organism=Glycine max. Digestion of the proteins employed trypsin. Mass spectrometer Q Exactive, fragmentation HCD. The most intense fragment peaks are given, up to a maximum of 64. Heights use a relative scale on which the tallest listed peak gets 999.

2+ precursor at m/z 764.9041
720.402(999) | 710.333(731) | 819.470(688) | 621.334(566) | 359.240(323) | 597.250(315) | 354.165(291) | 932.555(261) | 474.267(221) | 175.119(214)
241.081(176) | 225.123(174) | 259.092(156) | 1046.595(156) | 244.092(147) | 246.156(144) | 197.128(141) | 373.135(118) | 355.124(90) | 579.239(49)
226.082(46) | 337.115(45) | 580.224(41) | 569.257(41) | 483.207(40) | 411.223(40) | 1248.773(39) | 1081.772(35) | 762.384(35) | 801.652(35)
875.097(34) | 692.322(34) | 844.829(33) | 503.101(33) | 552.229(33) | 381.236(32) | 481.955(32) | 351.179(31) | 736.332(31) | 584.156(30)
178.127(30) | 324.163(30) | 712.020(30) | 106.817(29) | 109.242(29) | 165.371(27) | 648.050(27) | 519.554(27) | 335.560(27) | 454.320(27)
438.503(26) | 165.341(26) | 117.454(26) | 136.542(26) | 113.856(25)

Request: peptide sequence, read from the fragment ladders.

Precursor m/z 764.9041 at 2+ works out to 1527.794 Da neutral mass.

Here is the y series, read from the C-terminus and starting from water plus a proton (19.018):
y1 175.119: +156.101 = R
y2 246.156: +71.037 = A
y3 359.240: +113.084 = L/I
y4 474.267: +115.027 = D
y5 621.334: +147.067 = F
y6 720.402: +99.068 = V
y7 819.470: +99.068 = V
y8 932.555: +113.085 = L/I
y9 1046.595: +114.040 = N
From the last y ion to the intact peptide (MH+): 482.21 = unidentified residues

Here is the b series, read from the N-terminus and starting from a proton (1.007):
b? 225.123: +224.116 = unidentified residues
b? 354.165: +129.042 = E
b? 483.207: +129.042 = E
b? 597.250: +114.043 = N
b? 710.333: +113.083 = L/I

Putting the steps together: {224.116}EENLVVFDLAR. This is not a full sequence. Read L as L or I.

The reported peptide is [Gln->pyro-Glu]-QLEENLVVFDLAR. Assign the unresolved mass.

[Gln->pyro-Glu]-QL accounts for the 224.116 gap (calc. 224.116).
Calculated mass 1527.793 Da; observed 1527.794 Da.

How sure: confident, 99%
Annotation: {"y1": 175.12, "a2": 197.13, "b2": 225.12, "EN-H2O internal": 226.08, "EE-H2O internal": 241.08, "EN internal": 244.09, "y2": 246.16, "EE internal": 259.09, "b3": 354.17, "EEN-H2O internal": 355.12, "y3": 359.24, "EEN internal": 373.14, "y4": 474.27, "b4": 483.21, "a5": 569.26, "b5-H2O": 579.24, "b5-NH3": 580.22, "b5": 597.25, "y5": 621.33, "b6-H2O": 692.32, "b6": 710.33, "y6": 720.40, "y7": 819.47, "y8": 932.56, "y9": 1046.60}